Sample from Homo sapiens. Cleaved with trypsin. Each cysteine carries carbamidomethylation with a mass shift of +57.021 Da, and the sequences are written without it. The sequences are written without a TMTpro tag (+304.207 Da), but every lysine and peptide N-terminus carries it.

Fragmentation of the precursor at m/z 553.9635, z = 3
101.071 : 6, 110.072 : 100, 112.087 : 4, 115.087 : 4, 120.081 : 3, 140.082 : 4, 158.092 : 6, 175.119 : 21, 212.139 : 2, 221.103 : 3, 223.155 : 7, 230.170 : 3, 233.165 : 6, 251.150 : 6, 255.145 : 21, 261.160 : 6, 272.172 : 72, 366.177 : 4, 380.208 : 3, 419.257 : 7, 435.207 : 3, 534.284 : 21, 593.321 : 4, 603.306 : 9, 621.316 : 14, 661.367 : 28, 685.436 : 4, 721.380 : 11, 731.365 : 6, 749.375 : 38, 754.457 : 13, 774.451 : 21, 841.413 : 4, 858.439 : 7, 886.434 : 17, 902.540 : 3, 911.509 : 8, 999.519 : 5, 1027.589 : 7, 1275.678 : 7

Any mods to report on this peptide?
No, none to report.

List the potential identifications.
NDSQHLFIEPR (0.99)

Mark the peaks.
- 110.072: H immonium
- 272.172: y2
- 749.375: b4
- 661.367: y5
- 175.119: y1
- 255.145: y2-NH3
- 534.284: b2
- 774.451: y6
- 886.434: b5
- 621.316: b3
- 721.380: a4
- 603.306: b3-H2O
- 911.509: y7
- 858.439: a5
- 419.257: b1
- 223.155: int HL-CO
- 261.160: int LF
- 101.071: Q immonium
- 251.150: int HL
- 731.365: b4-H2O
- 158.092: y1-NH3
- 233.165: int LF-CO
- 999.519: b6
- 112.087: R-NH3 immonium
- 593.321: a3
- 435.207: b5-NH3++
- 120.081: F immonium

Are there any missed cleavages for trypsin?
No missed sites.

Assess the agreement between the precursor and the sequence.
The error is -0.9 ppm relative to the theoretical m/z of 553.9640.